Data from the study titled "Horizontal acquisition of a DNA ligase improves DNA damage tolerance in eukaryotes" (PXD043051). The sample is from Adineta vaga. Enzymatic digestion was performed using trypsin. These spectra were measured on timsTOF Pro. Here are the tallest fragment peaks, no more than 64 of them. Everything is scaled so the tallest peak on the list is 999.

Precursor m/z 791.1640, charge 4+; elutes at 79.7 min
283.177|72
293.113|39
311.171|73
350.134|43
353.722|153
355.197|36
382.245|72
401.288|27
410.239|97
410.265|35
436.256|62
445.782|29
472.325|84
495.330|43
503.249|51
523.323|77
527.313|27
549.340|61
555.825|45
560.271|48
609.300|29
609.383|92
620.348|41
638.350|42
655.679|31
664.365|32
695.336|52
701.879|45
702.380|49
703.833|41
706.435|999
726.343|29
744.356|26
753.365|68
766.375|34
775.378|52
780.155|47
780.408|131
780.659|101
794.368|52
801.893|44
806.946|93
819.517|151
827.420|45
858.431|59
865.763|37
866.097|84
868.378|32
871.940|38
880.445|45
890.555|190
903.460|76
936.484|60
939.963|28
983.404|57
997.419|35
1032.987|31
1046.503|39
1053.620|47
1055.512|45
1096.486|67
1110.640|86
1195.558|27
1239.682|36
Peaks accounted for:
mz,ion
401.288,y3 +ILR
472.325,y4 +A
609.383,y5 +H
706.435,y6 +P
353.722,y6^2
819.517,y7 +L
410.265,y7^2
890.555,y8 +A
445.782,y8^2
1053.620,y9 +Y
527.313,y9^2
1110.640,y10 +G
555.825,y10^2
1239.682,y11 +E
620.348,y11^2
701.879,y12^2 +Y
806.946,y14^2 +PI
827.420,y23^3
865.763,y24^3 +D
903.460,y25^3 +L
936.484,y26^3 +V
355.197,b4
775.378,b16^2
880.445,b18^2 +PI
436.256,b5-H2O
549.340,b6-H2O
664.365,b7-H2O
766.375,b16-H2O^2
293.113,internal YE
350.134,internal YEG
503.249,internal PIYE
560.271,internal PIYEG
702.380,y12^2 isotope
866.097,y24^3 isotope
Likeliest peptide: T[Dehydrated]TGIVLDSGDGVTHDVPIYEGYALPHAILR
Probability correct: 45%
Lower-ranked matches: TT[Dehydrated]GIVLDSGDGVTHDVPIYEGYALPHAILR, 45%
Positional isomers that this scan does not fully resolve.